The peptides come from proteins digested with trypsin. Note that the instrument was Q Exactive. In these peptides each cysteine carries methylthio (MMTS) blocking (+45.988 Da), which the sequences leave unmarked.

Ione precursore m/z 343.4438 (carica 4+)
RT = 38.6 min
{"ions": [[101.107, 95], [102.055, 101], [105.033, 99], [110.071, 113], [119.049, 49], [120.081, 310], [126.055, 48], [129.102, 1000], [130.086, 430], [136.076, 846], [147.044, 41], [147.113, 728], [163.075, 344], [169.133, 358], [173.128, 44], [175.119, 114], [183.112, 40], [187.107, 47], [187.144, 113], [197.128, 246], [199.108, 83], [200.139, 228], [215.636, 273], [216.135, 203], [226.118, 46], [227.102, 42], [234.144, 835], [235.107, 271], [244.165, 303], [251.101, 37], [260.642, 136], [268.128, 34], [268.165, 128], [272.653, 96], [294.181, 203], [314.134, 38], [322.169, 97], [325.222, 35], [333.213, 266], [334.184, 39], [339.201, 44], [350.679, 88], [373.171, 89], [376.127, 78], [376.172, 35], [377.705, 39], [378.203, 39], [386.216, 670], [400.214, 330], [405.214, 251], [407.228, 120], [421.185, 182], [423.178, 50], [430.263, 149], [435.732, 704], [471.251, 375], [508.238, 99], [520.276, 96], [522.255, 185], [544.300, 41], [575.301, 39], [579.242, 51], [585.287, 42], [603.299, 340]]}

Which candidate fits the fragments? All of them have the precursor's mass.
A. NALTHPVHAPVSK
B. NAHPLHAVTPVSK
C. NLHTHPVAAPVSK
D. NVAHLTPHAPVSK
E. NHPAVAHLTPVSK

Best fit: C

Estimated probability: 0.99
Labelled peaks: 147.113 is y1+ | 234.144 is y2+ | 333.213 is y3+ | 430.263 is y4+ | 215.636 is y4++ | 603.299 is b5+ | 350.679 is b6++ | 400.214 is b7++ | 435.732 is b8++ | 471.251 is b9++ | 129.102 is y1-H2O+ | 130.086 is y1-NH3+ | 216.135 is y2-H2O+ | 585.287 is b5-H2O+ | 200.139 is a2+ | 575.301 is a5+ | 169.133 is internal PV-CO | 187.107 is internal VS | 197.128 is internal PV | 268.165 is internal PVA | 339.201 is internal PVAA | 376.172 is internal HTH | 101.107 is immonium K | 110.071 is immonium H